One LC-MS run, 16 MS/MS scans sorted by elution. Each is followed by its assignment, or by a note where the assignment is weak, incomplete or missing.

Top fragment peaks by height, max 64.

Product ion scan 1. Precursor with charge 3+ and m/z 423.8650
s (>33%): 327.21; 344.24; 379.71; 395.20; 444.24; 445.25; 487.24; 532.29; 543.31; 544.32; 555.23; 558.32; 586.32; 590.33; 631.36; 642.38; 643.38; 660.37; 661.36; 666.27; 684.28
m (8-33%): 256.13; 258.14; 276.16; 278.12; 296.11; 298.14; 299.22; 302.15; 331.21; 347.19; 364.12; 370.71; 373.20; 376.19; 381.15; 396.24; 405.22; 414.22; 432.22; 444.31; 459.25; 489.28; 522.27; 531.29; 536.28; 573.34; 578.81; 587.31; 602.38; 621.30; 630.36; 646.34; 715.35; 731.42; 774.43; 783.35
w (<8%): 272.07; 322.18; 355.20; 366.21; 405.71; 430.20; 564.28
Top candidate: RGIC[Carbamidomethyl]VEC[Carbamidomethyl]YGR
Chance of being right: 0.99
Precursor mass error: -1.8 ppm
Order taken from the database: R1-I3, Y8-R10
Interpreted peaks: y4++ = 278.12 | a3 = 299.22 | b3 = 327.21 | y3 = 395.20 | a4 = 459.25 | b4 = 487.24 | y4 = 555.23 | a5 = 558.32 | b5 = 586.32 | y5-H2O = 666.27 | y5 = 684.28 | b6 = 715.35 | y6 = 783.35
Probable second peptide in the scan: AMVVPAEK (2+), giving y2 = 276.16 | b3 = 302.15 | y3 = 347.19 | y5 = 543.31 | y6 = 642.38

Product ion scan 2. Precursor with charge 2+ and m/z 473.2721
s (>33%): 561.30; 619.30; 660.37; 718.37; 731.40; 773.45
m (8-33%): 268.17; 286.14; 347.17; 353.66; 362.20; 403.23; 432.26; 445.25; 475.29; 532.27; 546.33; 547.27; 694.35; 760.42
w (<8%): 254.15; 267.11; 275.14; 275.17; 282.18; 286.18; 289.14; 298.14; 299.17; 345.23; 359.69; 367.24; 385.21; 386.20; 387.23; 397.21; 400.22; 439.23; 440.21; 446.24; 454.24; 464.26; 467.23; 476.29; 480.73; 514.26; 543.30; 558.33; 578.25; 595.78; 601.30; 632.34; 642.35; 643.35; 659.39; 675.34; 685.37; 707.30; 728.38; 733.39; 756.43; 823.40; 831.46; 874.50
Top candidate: ATLNAISAGK
Chance of being right: 0.99
Precursor mass error: +0.6 ppm
Order taken from the database: A8-K10
Interpreted peaks: b3-H2O = 268.17 | y3 = 275.17 | b3 = 286.18 | internal LNA = 299.17 | y4 = 362.20 | internal NAIS = 386.20 | y8++ = 387.23 | b4 = 400.22 | b5-NH3 = 454.24 | precursor-H2O++ = 464.26 | y5 = 475.29 | y6 = 546.33 | y7-NH3 = 643.35 | y7 = 660.37 | y8-NH3 = 756.43 | y8 = 773.45 | y9 = 874.50
Probable second peptide in the scan: DVAVESVAR (2+), giving b3 = 286.14 | y3 = 345.23 | y4 = 432.26 | y5 = 561.30 | y7 = 731.40

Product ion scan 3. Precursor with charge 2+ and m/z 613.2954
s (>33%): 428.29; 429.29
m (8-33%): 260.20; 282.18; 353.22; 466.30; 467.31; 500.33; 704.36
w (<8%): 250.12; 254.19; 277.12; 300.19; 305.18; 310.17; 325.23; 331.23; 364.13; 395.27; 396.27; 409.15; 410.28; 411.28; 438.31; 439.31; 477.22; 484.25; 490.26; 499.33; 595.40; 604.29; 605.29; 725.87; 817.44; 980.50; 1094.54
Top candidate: MNYLVDANTGK
Chance of being right: 0.90
Precursor mass error: -3.8 ppm
Order taken from the database: M1-N2, A7-N8, T9-K11
Interpreted peaks: y3 = 305.18 | b3 = 409.15 | y5 = 490.26 | precursor-H2O++ = 604.29 | y6 = 605.29 | y7 = 704.36 | y8 = 817.44 | y9 = 980.50

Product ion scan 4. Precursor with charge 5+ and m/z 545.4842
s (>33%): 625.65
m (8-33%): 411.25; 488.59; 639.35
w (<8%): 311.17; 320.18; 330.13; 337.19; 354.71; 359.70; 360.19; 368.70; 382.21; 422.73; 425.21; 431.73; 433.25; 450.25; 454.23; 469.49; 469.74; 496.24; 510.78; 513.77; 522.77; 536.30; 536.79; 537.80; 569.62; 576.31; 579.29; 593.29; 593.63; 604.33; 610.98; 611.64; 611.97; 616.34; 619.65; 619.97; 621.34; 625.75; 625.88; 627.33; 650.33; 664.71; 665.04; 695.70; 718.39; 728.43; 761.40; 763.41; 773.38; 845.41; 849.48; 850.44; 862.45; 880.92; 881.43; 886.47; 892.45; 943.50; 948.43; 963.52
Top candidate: EKPGINPLPAGADGRPAGYREFGTPR
Chance of being right: 0.90
Precursor mass error: -3.4 ppm
Order taken from the database: E1-N6, A12-D13, G14-Y19, R20-P25
Interpreted peaks: b6-H2O++ = 311.17 | b6++ = 320.18 | b3-H2O = 337.19 | b7-H2O++ = 359.70 | b7-NH3++ = 360.19 | b7++ = 368.70 | internal PGIN = 382.21 | y7-H2O++ = 422.73 | y7++ = 431.73 | y13+++ = 488.59 | b11++ = 537.80 | y16+++ = 569.62 | y17+++ = 593.29 | b6-H2O = 621.34 | y18+++ = 625.65 | b6 = 639.35 | y20+++ = 695.70 | b7-H2O = 718.39 | y16-NH3++ = 845.41 | b8 = 849.48 | b25+++ = 850.44 | y7 = 862.45 | y17-NH3++ = 880.92 | y17-NH3++ M+1 = 881.43

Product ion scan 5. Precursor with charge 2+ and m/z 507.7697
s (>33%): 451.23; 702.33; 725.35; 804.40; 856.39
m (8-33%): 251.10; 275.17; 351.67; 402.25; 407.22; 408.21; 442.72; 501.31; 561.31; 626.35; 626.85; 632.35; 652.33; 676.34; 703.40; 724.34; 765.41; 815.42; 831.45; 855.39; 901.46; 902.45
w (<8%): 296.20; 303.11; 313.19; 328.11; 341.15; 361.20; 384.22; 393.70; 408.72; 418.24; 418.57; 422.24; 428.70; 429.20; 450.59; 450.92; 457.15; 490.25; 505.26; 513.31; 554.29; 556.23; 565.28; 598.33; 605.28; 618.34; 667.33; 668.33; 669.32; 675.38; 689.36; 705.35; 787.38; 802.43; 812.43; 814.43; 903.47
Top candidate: LPQDTVWR
Chance of being right: 0.98
Precursor mass error: -4.5 ppm
Order taken from the database: T5-V6, W7-R8
Interpreted peaks: internal PQD = 341.15 | y2 = 361.20 | y6-H2O++ = 393.70 | y7-NH3++ = 442.72 | y7++ = 451.23 | y4 = 561.31 | y5 = 676.34 | y6 = 804.40 | y7 = 901.46
Probable second peptide in the scan: SAMGNMFGAK (2+), giving y3 = 275.17 | y4 = 422.24 | y6 = 667.33 | y7 = 724.34 | y8 = 855.39

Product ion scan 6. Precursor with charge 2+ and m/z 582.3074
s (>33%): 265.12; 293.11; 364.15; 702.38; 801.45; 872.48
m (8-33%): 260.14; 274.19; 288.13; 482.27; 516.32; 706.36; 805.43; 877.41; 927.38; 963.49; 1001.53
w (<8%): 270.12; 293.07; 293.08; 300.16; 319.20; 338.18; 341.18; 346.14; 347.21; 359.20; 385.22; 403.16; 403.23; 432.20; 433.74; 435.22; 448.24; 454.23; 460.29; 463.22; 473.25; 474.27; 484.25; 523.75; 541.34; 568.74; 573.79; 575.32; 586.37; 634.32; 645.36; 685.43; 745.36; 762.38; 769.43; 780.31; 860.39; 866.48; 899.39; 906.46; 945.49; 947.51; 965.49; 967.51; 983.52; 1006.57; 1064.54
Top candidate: VTGTVMDITAR
Chance of being right: 0.90
Precursor mass error: -1.2 ppm
Order taken from the database: T9-R11
Interpreted peaks: b4-H2O = 341.18 | y3 = 347.21 | b4 = 359.20 | y4 = 460.29 | y9-H2O++ = 473.25 | precursor-NH3++ = 573.79 | y5 = 575.32 | y6 = 706.36 | y7 = 805.43 | y8 = 906.46 | y9-H2O = 945.49 | y9 = 963.49 | y10 = 1064.54

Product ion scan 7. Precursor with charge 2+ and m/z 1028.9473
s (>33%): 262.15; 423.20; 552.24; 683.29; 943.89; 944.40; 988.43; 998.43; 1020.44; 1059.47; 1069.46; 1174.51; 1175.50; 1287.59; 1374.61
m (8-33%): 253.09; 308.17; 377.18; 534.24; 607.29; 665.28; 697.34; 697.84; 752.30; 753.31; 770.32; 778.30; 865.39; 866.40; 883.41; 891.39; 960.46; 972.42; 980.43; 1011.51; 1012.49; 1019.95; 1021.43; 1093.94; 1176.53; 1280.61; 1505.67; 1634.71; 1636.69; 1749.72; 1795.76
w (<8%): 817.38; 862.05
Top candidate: LGHDEMSIDAPLGNDDDSR
Chance of being right: 0.99
Precursor mass error: -0.2 ppm
Order taken from the database: G13-D16, S18-R19
Interpreted peaks: internal HD = 253.09 | y2 = 262.15 | b3 = 308.17 | y3 = 377.18 | b4 = 423.20 | b5-H2O = 534.24 | b5 = 552.24 | b6-H2O = 665.28 | b6 = 683.29 | b7-H2O = 752.30 | b7 = 770.32 | y7 = 778.30 | b8-H2O = 865.39 | b8 = 883.41 | y8 = 891.39 | y17++ = 943.89 | y17++ M+1 = 944.40 | y18++ = 972.42 | b9-H2O = 980.43 | y9 = 988.43 | b9 = 998.43 | precursor-H2O++ = 1019.95 | precursor-NH3++ = 1020.44 | y10 = 1059.47 | b10 = 1069.46 | y11 = 1174.51 | y12 = 1287.59 | y13 = 1374.61 | y14 = 1505.67 | y15 = 1634.71 | y16 = 1749.72 | b17 = 1795.76

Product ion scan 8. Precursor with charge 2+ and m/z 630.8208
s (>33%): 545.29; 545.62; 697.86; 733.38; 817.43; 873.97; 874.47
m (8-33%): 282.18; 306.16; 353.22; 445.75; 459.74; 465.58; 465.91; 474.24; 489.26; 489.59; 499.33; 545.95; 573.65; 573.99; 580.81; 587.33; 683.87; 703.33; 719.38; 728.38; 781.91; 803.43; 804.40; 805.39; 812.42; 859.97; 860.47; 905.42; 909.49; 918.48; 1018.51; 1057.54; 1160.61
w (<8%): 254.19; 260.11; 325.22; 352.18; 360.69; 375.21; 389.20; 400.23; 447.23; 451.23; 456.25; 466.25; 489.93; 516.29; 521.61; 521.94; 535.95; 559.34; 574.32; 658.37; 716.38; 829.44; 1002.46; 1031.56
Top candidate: IELTTPAC[Carbamidomethyl]PMK
Chance of being right: 0.90
Precursor mass error: +1.3 ppm
Order taken from the database: I1-E2, P6-C8, P9-K11
Interpreted peaks: y3 = 375.21 | y6 = 703.33 | y8 = 905.42 | y9 = 1018.51

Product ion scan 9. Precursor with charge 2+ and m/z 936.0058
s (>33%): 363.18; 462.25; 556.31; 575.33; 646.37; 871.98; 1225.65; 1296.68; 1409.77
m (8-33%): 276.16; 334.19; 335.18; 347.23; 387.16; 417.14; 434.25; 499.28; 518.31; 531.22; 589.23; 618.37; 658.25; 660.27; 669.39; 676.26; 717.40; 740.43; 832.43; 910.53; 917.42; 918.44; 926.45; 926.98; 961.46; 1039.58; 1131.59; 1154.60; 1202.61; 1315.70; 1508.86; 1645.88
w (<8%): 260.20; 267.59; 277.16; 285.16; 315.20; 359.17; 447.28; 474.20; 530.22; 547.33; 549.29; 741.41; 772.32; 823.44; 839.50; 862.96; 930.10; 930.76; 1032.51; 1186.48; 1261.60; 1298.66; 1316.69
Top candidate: GAPHVLAADEAVAIGPSPAK
Chance of being right: 0.99
Precursor mass error: +1.2 ppm
Order taken from the database: G1-A2, P16-S17, P18-A19
Interpreted peaks: y3 = 315.20 | internal PHV = 334.19 | a4 = 335.18 | b4 = 363.18 | a5 = 434.25 | b5 = 462.25 | y5 = 499.28 | internal PHVLA = 518.31 | a6 = 547.33 | y6 = 556.31 | b6 = 575.33 | a7 = 618.37 | b7 = 646.37 | y7 = 669.39 | b8 = 717.40 | y8 = 740.43 | y17++ = 823.44 | b9 = 832.43 | y9 = 839.50 | b19++ = 862.96 | y18++ = 871.98 | y10 = 910.53 | b10 = 961.46 | b11 = 1032.51 | y11 = 1039.58 | b12 = 1131.59 | y12 = 1154.60 | b13 = 1202.61 | y13 = 1225.65 | y14 = 1296.68 | b14 = 1315.70 | y15 = 1409.77 | y16 = 1508.86 | y17 = 1645.88

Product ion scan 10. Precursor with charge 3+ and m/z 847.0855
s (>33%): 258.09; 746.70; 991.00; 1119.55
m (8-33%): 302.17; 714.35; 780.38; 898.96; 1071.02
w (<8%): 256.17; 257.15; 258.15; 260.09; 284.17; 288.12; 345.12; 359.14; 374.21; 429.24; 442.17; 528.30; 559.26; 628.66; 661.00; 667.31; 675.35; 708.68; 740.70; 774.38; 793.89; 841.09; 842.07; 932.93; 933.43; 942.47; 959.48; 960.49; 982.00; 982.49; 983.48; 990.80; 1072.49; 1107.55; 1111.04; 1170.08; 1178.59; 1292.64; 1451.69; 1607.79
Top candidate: SITPC[Carbamidomethyl]PSPLPTALRDEESVDAQR
Chance of being right: 0.90
Precursor mass error: -1.5 ppm
Order taken from the database: S1-I2, P8-L9, P10-D15, S18-D20, A21-R23
Interpreted peaks: internal PC[Carbamidomethyl] = 258.09 | b3-H2O = 284.17 | b3 = 302.17 | internal C[Carbamidomethyl]PS = 345.12 | internal TPC[Carbamidomethyl] = 359.14 | y3 = 374.21 | internal PC[Carbamidomethyl]PS = 442.17 | b5 = 559.26 | y6 = 675.35 | y20+++ = 746.70 | y21+++ = 780.38 | y14++ = 793.89 | precursor-H2O+++ = 841.09 | y16++ = 898.96 | y8 = 933.43 | y17++ = 942.47 | y18-H2O++ = 982.00 | y18-NH3++ = 982.49 | y18++ = 991.00 | y19++ = 1071.02 | y20-NH3++ = 1111.04 | y20++ = 1119.55 | y21++ = 1170.08

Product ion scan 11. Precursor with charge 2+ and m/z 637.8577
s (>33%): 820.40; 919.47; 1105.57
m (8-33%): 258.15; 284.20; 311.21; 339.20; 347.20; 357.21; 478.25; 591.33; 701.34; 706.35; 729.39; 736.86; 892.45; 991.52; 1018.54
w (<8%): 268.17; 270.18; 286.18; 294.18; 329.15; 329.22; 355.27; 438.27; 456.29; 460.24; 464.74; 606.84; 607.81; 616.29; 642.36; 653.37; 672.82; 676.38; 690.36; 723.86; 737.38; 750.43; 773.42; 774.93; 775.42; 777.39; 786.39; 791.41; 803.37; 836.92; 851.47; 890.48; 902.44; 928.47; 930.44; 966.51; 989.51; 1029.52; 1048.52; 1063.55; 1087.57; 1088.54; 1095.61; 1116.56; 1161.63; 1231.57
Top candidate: LGIVYSPEGLAR
Chance of being right: 0.90
Precursor mass error: -1.7 ppm
Order taken from the database: G2-I3, P7-R12
Interpreted peaks: b3 = 284.20 | y6 = 642.36 | y7 = 729.39 | y8 = 892.45 | y9 = 991.52 | y11 = 1161.63
Probable second peptide in the scan: ILGVVTRPEGQVAFIDTPGIHQAK (4+), giving y6 = 653.37 | y7 = 750.43 | y8 = 851.47 | y9 = 966.51

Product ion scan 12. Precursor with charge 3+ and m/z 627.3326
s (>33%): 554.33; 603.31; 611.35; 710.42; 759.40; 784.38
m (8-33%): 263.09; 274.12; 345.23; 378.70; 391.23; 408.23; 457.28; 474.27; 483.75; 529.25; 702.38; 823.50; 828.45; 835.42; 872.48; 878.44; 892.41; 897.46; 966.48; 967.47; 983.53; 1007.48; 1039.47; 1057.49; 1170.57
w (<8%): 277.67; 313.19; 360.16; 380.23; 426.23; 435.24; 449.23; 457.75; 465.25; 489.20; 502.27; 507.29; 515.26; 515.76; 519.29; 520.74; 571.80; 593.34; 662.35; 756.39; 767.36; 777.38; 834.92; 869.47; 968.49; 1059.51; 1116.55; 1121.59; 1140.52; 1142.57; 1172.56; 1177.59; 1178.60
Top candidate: NDMRGPILC[Carbamidomethyl]LVGPPGVGK
Chance of being right: 0.90
Precursor mass error: -2.6 ppm
Order taken from the database: N1-M3, R4-I7, P14-K18
Interpreted peaks: internal LC[Carbamidomethyl] = 274.12 | y6++ = 277.67 | internal PPGVG = 408.23 | b8++ = 449.23 | y5 = 457.28 | y15+++ = 507.29 | b9-NH3++ = 520.74 | b9++ = 529.25 | y6 = 554.33 | y7 = 611.35 | y8 = 710.42 | a7 = 756.39 | b7-NH3 = 767.36 | b7 = 784.38 | y9 = 823.50 | a8 = 869.47 | b8 = 897.46 | y10 = 983.53 | b9 = 1057.49 | b10 = 1170.57

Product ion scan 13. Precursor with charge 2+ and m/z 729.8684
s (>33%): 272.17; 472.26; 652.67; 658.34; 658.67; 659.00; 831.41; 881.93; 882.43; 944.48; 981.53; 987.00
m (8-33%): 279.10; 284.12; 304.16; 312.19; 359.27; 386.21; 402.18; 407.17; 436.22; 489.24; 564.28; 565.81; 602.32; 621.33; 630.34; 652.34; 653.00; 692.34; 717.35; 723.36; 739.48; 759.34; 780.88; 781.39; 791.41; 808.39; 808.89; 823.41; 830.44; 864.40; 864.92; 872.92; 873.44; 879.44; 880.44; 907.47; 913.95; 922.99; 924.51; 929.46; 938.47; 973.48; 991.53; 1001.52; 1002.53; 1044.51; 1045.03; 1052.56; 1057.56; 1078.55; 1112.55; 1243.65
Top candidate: SQWLNLDLGGAER
Chance of being right: 0.90
Precursor mass error: -2.8 ppm
Order taken from the database: S1-Q2, G9-A11, E12-R13
Interpreted peaks: y2 = 304.16 | b3 = 402.18 | y5 = 489.24 | y6 = 602.32 | y7 = 717.35 | y8 = 830.44 | y9 = 944.48 | y10 = 1057.56 | y11 = 1243.65

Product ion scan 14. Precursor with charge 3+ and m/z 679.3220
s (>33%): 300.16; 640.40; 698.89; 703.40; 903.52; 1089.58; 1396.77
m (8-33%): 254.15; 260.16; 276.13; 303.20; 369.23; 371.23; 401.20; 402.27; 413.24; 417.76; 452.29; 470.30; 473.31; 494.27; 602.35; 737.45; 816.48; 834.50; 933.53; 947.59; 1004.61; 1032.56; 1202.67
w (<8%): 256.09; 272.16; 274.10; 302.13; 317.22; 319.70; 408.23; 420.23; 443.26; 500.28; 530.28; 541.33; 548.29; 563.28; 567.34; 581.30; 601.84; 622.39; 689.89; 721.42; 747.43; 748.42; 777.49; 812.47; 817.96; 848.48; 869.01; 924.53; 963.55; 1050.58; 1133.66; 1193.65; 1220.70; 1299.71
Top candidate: TFSDADFFGEATTETVLGK
Chance of being right: 0.60
Other possibilities: another sequence or form (prob. 0.40)
Interpreted peaks: y3 = 317.22 | y7 = 747.43 | y8 = 848.48
Probable second peptide in the scan: AVEIKVPPLGESITEAVVGK (3+), giving b3 = 300.16 | y3 = 303.20 | y4 = 402.27 | b4 = 413.24 | y5 = 473.31 | b5 = 541.33 | y6 = 602.35 | b6 = 640.40 | y7 = 703.40 | b7 = 737.45 | y8 = 816.48 | y9 = 903.52 | b9 = 947.59 | b10 = 1004.61 | y10 = 1032.56 | y11 = 1089.58 | b11 = 1133.66 | b12 = 1220.70 | y13 = 1299.71 | y14 = 1396.77

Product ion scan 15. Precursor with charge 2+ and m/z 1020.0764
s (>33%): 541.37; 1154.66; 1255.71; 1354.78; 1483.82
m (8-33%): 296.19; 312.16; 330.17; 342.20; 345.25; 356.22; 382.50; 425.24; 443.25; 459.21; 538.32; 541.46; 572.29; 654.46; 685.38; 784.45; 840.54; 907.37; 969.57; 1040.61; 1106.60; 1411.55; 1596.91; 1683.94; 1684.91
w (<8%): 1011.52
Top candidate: LIESLEVTNAEWLPVVVK
Chance of being right: 0.99
Precursor mass error: +1.6 ppm
Order taken from the database: L1-E3, P14-V15, V16-K18
Interpreted peaks: internal IES-H2O = 312.16 | internal IES = 330.17 | internal LEV = 342.20 | y3 = 345.25 | b3 = 356.22 | b4-H2O = 425.24 | b4 = 443.25 | internal ESLE = 459.21 | b5-H2O = 538.32 | y5 = 541.37 | y6 = 654.46 | b6 = 685.38 | b7 = 784.45 | y7 = 840.54 | y8 = 969.57 | y9 = 1040.61 | y10 = 1154.66 | y11 = 1255.71 | y12 = 1354.78 | y13 = 1483.82 | y14 = 1596.91 | y15 = 1683.94

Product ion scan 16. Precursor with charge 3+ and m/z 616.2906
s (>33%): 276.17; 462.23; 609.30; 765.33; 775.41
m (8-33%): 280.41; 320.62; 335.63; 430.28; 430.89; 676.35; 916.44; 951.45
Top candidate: AGSDGTFFLDNLFADTR
Chance of being right: 0.90
Precursor mass error: -1.8 ppm
Order taken from the database: A1-L9, D10-L12, A14-D15, T16-R17
Interpreted peaks: y2 = 276.17 | y4 = 462.23 | y5 = 609.30 | b8-H2O = 765.33 | y8 = 951.45

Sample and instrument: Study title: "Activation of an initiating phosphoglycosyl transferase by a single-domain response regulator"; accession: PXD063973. Organism(s): Myxococcus xanthus DK 1622. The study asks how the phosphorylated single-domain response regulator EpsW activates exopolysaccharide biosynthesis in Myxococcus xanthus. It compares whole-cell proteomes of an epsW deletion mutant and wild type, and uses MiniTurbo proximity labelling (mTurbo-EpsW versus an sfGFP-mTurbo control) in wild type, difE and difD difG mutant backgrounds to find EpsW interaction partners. The sample: strain: DK1622 background; material: cells. Digest: trypsin. The peptide ions were fragmented by HCD; the mass spectrometer was Orbitrap Exploris 480.